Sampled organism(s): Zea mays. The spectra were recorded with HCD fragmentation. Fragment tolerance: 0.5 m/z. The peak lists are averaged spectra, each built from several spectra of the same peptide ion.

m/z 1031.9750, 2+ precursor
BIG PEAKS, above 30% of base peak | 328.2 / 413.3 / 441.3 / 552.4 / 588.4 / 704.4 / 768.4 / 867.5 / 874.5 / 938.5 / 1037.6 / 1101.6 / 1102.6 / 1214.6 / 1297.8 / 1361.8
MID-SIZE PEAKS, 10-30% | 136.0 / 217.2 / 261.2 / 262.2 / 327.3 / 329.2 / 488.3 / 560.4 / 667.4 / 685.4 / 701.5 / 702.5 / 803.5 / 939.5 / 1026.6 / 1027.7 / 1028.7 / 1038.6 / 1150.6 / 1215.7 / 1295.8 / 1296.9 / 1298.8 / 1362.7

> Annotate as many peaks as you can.
y2 +NK 261.2
y5 +SGM(ox) 552.4
y6 +D 667.4
y7 +T 768.4
y8 +V 867.5
y9 +A 938.5
y10 +Y 1101.6
y11 +L 1214.6
y12 +F 1361.8
b2 +FN 262.2
b6 702.5
b11 1295.8
b6-NH3 685.4
imm(Y) 136.0
y9 isotope 939.5
y10 isotope 1102.6
y11 isotope 1215.7
b11 isotope 1296.9
y12 isotope 1362.7

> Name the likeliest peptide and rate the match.
#1 FNPDDLFLYAVTDSGM(ox)NK	0.99

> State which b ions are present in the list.
b2, b6 and b11.

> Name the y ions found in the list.
y2, y5, y6, y7, y8, y9, y10, y11 and y12.

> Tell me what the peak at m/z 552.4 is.
m/z 552.4 = y5; the last 5 residues (SGMNK), charge 1+.